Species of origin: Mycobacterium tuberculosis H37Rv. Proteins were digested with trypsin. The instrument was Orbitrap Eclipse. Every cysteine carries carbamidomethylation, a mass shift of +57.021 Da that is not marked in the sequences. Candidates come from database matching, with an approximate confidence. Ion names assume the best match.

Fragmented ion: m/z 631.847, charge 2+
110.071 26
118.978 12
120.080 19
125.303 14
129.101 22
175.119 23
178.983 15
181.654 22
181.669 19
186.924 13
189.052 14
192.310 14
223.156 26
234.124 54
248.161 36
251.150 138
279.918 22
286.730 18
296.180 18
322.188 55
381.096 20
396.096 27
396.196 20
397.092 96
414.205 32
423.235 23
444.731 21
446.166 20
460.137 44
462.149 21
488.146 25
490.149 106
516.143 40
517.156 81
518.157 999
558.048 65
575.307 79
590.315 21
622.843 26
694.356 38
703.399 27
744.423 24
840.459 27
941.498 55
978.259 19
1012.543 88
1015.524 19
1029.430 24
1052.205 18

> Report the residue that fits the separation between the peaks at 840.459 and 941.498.
Observed difference: 101.039. Matching residue: threonine (T). Residue mass: 101.048.

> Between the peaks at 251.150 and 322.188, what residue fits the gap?
Observed 71.038, residue mass 71.037, matched to alanine (A).

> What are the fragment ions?
248.161 y2 +TK
590.315 y6
703.399 y7 +L
840.459 y8 +H
941.498 y9 +T
1012.543 y10 +A
575.307 y11^2+ +H
251.150 b2 +LH
322.188 b3 +A
423.235 b4 +T
1015.524 b10
129.101 y1-H2O
223.156 a2
622.843 parent-H2O^2+
110.071 Imm-H

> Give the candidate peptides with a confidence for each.
LHATHLAAEATK (0.99)

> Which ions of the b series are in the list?
b2, b3, b4 and b10.